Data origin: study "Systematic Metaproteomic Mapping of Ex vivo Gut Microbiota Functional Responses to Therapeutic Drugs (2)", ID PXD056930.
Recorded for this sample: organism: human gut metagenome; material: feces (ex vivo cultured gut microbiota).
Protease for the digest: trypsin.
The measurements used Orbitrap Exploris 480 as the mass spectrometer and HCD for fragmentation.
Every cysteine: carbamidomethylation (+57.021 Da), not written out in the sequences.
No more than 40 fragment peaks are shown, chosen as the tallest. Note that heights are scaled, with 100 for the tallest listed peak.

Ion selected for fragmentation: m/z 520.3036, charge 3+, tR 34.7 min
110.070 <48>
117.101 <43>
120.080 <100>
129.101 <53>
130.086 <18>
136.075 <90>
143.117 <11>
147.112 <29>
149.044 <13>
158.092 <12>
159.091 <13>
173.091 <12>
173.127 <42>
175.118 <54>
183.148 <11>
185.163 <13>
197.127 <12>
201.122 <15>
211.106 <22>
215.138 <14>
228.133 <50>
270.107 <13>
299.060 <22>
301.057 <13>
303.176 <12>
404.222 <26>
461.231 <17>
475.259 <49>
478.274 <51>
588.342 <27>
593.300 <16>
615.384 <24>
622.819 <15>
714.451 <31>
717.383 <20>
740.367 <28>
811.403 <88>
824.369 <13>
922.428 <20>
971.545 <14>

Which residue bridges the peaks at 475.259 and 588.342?
The residue matching the gap of 113.083 is leucine or isoleucine (L/I), residue mass 113.084.

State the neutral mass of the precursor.
By the relation M = (m/z − 1.00728) × 3, M is 1557.889 Da.

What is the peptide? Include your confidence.
KPIIYVQELATGAR
Chance of being right: 0.99

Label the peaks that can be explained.
175.118 y1, 303.176 y3, 404.222 y4, 475.259 y5, 588.342 y6, 717.383 y7, 615.384 b5, 714.451 b6, 971.545 b8, 158.092 y1-NH3, 136.075 Y immonium

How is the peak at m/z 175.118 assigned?
m/z 175.118 is labelled y1, which refers to the last residue (R), charge 1+.

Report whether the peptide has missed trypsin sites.
It has none.

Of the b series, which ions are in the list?
b5, b6 and b8.

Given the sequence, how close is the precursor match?
m/z calculated: 520.3032. Resulting error: +0.7 ppm.